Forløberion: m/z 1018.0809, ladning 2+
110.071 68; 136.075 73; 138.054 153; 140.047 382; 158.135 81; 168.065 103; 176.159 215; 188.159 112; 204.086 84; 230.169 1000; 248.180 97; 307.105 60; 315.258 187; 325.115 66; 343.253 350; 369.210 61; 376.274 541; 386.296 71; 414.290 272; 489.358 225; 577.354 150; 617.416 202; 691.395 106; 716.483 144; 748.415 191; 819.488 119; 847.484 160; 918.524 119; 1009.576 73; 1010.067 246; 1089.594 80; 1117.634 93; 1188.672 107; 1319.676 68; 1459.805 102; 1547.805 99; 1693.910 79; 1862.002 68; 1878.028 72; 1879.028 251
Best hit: [+229.1629]-LAYNGVAGNTEVQIK[+229.1629] (prob. 99%)
Modified residues: a TMT 6/10/11-plex tag on the N-terminus and a TMT 6/10/11-plex tag on K15 | Formula: C85[13C]8H153N21[15N]2O27 | Theoretical neutral mass: 2034.1515 Da | Bonds covered: 12 of 14 | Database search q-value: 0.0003 | Source protein: Uncharacterized protein (NEMVEDRAFT_v1g243062, A7S5T7) | Residues: 58-72 | Taxon: Nematostella vectensis | Precursor neutral mass: 2034.147 Da
Fragment matches:
230.17  tag ion
376.27  y1+
343.25  b1+
414.29  b2+
489.36  y2+
617.42  y3+
748.42  b5+
315.26  a1+
847.48  b6+
577.35  b3+
716.48  y4+
918.52  b7+
819.49  a6+
1188.67  y9+
691.40  b4+
1117.63  y8+
1089.59  b9+
1009.58  parent-NH3++
136.08  imm. Y
386.30  a2+
1319.68  b11+

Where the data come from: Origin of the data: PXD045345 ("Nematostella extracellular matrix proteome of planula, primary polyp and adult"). Derived from Nematostella vectensis. Sample conditions: material: decellularized mesoglea (extracellular matrix). The proteins had been digested by trypsin. Source instrument: Q Exactive.